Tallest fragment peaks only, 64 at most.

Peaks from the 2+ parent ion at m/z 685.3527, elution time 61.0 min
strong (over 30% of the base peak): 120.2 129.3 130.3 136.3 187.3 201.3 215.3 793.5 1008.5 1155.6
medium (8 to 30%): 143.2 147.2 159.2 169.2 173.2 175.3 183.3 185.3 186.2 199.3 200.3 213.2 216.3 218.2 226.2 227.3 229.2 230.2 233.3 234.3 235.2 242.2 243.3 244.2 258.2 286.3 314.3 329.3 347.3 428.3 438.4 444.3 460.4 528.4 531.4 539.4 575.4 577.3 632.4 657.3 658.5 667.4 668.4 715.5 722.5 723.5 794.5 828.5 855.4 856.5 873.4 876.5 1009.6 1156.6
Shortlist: {"TLFSQAFDLEAK": "99%"}
Modifications: none
Calculated mass: 1368.6925 Da
Precursor mass error: -1.2 ppm
Matched intensity: 38%
Species: Exaiptasia diaphana
Neutral mass: 1368.691 Da
Order not shown by the fragments: T1-L2, S4-Q5
Matched peaks: a2 187.3, immonium F 120.2, y1-H2O 129.3, b2 215.3, y9 1008.5, y7 793.5, y10 1155.6, y1 147.2, y4 460.4, y6 722.5, b5 577.3, y10 isotope 1156.6, y5 575.4, y3 347.3, y9 isotope 1009.6, y7 isotope 794.5, y2 218.2

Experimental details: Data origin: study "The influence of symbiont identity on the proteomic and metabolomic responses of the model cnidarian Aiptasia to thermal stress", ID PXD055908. The sample derives from Exaiptasia diaphana. Recorded for this sample: material: host tissue fraction (symbionts removed). Enzyme: trypsin. The measurements used Orbitrap Fusion Lumos as the mass spectrometer and HCD for fragmentation. MS2 resolution: low (0.5 m/z tolerance).